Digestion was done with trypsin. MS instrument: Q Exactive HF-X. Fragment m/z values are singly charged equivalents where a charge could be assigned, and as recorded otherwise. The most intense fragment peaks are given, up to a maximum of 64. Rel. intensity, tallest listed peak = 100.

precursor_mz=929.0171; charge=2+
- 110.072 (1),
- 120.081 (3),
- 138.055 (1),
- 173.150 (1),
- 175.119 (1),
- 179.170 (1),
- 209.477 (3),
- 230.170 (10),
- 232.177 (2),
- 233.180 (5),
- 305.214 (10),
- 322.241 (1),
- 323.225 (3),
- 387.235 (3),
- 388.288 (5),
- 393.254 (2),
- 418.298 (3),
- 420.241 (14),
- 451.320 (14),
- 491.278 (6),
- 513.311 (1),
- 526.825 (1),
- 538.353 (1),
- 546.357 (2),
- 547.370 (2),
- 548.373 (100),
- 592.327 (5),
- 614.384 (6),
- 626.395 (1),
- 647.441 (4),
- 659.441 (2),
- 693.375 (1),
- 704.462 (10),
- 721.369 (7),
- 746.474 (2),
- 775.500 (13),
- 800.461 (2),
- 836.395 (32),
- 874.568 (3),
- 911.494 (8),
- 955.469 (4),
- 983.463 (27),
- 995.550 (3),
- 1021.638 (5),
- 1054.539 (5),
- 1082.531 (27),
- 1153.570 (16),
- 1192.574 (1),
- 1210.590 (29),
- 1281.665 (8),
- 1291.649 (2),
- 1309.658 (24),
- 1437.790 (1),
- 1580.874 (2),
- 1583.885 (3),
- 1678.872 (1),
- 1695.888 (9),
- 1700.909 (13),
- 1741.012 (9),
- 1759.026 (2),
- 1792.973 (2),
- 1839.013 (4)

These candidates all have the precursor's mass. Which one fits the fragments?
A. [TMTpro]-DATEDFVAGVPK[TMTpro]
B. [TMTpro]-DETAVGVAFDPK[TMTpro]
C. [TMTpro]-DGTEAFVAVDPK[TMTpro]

(A)
b and y ions matched to peaks: 18 for A, 6 for B and 5 for C.

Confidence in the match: 99%
Fragment annotation: 120.081 is imm(F); 305.214 is cleaved tag; 420.241 is b1; 451.320 is y1; 491.278 is b2; 548.373 is y2; 592.327 is b3; 647.441 is y3; 693.375 is a4; 704.462 is y4; 721.369 is b4; 775.500 is y5; 836.395 is b5; 874.568 is y6; 955.469 is a6; 983.463 is b6; 1021.638 is y7; 1054.539 is a7; 1082.531 is b7; 1153.570 is b8; 1192.574 is b9-H2O; 1210.590 is b9; 1281.665 is a10; 1291.649 is b10-H2O; 1309.658 is b10; 1437.790 is y11